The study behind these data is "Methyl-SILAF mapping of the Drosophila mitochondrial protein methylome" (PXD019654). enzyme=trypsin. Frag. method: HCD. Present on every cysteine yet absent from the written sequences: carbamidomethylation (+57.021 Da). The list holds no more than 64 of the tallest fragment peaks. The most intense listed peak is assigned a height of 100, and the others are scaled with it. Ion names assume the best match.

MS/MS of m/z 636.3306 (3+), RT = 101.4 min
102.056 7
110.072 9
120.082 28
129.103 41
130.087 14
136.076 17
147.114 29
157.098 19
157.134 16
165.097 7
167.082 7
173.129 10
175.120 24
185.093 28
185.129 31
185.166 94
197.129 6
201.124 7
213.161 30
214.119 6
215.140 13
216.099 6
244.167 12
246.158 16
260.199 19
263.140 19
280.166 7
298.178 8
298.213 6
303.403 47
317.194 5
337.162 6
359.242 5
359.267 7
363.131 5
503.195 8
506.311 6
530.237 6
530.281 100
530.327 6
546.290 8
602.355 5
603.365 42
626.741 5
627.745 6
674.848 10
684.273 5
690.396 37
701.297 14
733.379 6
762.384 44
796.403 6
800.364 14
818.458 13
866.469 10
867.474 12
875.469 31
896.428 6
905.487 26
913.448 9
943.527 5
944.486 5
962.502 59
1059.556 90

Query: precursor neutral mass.
1905.970 Da, the result of (m/z minus 1.00728) times 3.

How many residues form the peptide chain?
A total of 18 residues.

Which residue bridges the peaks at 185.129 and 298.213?
Taking the difference yields 113.084, in agreement with leucine or isoleucine (L/I), residue mass 113.084.

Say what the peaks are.
175.120,y_1 +R
246.158,y_2 +A
359.242,y_3 +I
506.311,y_4 +F
603.365,y_5 +P
690.396,y_6 +S
818.458,y_7 +Q
905.487,y_8 +S
185.129,b_2 +IA
298.213,b_3 +L
157.134,a_2
214.119,int GGV
216.099,int TGG
102.056,imm. E
120.082,imm. F

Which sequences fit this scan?
IALTGGVENM(+15.99)SQSPFIAR (0.99)

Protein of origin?
HL08109p (Acaa, Q9VL70), residues 115 to 132.

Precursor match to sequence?
theoretical_mz=636.3279; error=+4.3 ppm.

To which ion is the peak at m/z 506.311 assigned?
The peak at m/z 506.311 belongs to y_4, i.e. the last 4 residues (FIAR), charge 1+.